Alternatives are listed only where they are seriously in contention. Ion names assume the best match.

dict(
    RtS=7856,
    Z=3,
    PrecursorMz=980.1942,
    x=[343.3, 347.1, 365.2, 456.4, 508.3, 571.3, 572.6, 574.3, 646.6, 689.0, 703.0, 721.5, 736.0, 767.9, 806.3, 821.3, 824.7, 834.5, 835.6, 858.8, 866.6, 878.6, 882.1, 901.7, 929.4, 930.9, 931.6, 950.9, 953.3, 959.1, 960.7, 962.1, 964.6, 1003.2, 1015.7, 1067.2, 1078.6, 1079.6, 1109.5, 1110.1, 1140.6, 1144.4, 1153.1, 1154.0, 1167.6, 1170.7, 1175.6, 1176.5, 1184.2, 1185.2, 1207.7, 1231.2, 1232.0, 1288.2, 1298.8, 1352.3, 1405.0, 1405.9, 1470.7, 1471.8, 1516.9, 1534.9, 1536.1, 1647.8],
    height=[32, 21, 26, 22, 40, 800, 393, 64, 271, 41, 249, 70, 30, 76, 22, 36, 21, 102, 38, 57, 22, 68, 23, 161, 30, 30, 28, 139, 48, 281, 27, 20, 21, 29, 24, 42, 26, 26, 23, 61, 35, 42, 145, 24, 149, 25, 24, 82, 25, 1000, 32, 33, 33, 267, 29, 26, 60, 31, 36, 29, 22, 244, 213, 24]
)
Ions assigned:
| m/z | ion |
|---|---|
| 365.2 | y3 |
| 721.5 | y6 |
| 1078.6 | y7 |
| 1207.7 | y8 |
| 1534.9 | y11 |
| 767.9 | y11²⁺ |
| 1647.8 | y12 |
| 824.7 | y12²⁺ |
| 1298.8 | y20²⁺ |
| 343.3 | b1 |
| 456.4 | b2 |
| 571.3 | b3 |
| 878.6 | b6 |
| 1015.7 | b7 |
| 572.6 | b8²⁺ |
| 646.6 | b9²⁺ |
| 1405.0 | b10 |
| 703.0 | b10²⁺ |
| 1167.6 | b16²⁺ |
| 1231.2 | b17²⁺ |
| 901.7 | b19³⁺ |
| 950.9 | b20³⁺ |
| 347.1 | y3-H2O |
| 1176.5 | y18-NH3²⁺ |
| 1405.9 | b10 M+1 |
Match: (+229.16)-LLDPPLHEFLPTEEK(+229.16)DQIQM(+15.99)A
How sure: very high, 99%
Could also be: none close
Elemental formula: C127[13C]8H214N28[15N]2O40S
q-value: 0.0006
Measured neutral mass: 2937.561 Da
Specificity: one end was not made by the enzyme
Order taken from the database: P4-L6, P11-E13

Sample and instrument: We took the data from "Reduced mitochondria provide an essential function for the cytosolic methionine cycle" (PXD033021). Taxonomy: Paratrimastix pyriformis. Sample details: material: cells; tmt channels: differential centrifugation subcellular fractions (LOPIT). Proteins were cut into peptides with trypsin. Instrument: Orbitrap Fusion, CID. Fragment m/z values are accurate only to about 0.5.